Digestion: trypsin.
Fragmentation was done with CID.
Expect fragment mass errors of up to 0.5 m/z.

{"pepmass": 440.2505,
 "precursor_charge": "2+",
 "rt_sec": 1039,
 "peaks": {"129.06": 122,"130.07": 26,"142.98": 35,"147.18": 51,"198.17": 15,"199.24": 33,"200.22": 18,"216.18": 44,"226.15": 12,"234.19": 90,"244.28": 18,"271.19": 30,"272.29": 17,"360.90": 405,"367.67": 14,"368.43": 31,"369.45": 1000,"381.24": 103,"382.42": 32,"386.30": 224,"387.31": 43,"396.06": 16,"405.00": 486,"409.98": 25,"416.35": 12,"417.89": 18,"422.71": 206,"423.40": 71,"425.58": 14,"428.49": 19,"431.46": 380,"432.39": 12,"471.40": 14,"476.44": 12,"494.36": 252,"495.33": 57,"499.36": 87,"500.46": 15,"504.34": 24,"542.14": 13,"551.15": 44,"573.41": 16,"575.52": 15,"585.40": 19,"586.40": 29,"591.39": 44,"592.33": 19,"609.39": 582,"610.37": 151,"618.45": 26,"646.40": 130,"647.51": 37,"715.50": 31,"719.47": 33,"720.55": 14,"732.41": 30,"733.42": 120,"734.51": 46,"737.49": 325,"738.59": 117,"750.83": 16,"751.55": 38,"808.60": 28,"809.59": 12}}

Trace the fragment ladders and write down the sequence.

Neutral precursor mass: 878.486 Da, from m/z 440.2505 at charge 2+.

y ladder (C-terminus first), start = water + proton (19.018):
y1 147.18: +128.16 = K/Q
y2 234.19: +87.01 = S
y3 381.24: +147.05 = F
y4 494.36: +113.12 = L/I
y5 609.39: +115.03 = D
y6 737.49: +128.10 = K/Q
y7 808.60: +71.11 = A
The gap from the last y ion to the whole peptide (MH+) is 70.89, which corresponds to A

Here is the b series, read from the N-terminus and starting from a proton (1.007):
b? 271.19: +270.18 = possibly N + R
b? 386.30: +115.11 = D
b? 499.36: +113.06 = L/I
b? 646.40: +147.04 = F
b? 733.42: +87.02 = S
Last b -> MH+ - H2O (whole peptide): 128.06 = K/Q

The match is the peptide AAKDIFSK. Its calculated mass is 878.486 Da. Caveat: nothing in these steps tells L from I or K from Q.

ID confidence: 99%
Assigned peaks: y1 at 147.18, y2-H2O at 216.18, y2 at 234.19, b3 at 271.19, y6++ at 369.45, y3 at 381.24, y3 M+1 at 382.42, b4 at 386.30, b4 M+1 at 387.31, y7++ at 405.00, precursor-H2O++ at 431.46, y4 at 494.36, y4 M+1 at 495.33, b5 at 499.36, b5 M+1 at 500.46, y5-H2O at 591.39, y5 at 609.39, y5 M+1 at 610.37, a6 at 618.45, b6 at 646.40, b6 M+1 at 647.51, b7-H2O at 715.50, y6-H2O at 719.47, b7 at 733.42, b7 M+1 at 734.51, y6 at 737.49, y6 M+1 at 738.59, y7 at 808.60, y7 M+1 at 809.59